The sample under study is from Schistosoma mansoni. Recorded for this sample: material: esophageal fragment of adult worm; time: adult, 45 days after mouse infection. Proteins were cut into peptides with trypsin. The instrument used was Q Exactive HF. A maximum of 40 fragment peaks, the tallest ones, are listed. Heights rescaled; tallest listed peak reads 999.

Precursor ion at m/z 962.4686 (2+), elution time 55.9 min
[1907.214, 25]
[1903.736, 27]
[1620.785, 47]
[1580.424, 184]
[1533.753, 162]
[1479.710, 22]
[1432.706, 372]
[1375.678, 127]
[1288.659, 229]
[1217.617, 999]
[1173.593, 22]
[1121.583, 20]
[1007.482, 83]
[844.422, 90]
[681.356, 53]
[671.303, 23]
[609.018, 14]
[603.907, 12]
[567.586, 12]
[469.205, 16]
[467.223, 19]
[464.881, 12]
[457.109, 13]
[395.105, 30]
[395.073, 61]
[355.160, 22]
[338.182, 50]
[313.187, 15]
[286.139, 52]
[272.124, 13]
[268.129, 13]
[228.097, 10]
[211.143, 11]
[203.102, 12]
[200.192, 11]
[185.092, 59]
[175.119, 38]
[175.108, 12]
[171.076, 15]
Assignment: TTTSTGSAPLYYTIEYR
Certainty: 99%
Modified residues: none
Theoretical neutral mass: 1922.9262 Da
Error: -1.8 ppm
Explained intensity: 80%
Backbone bonds with an ion: 13 of 16
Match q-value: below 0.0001
Protein: Titin (A0A5K4F423)
Neutral mass: 1922.923 Da
Peak labels: 175.108 (a2+), 175.119 (y1+), 185.092 (b2-H2O+), 203.102 (b2+), 211.143 (internal PL), 286.139 (b3-H2O+), 338.182 (y2+), 467.223 (y3+), 681.356 (y5+), 844.422 (y6+), 1007.482 (y7+), 1217.617 (y9+), 1288.659 (y10+), 1375.678 (y11+), 1432.706 (y12+), 1533.753 (y13+), 1620.785 (y14+)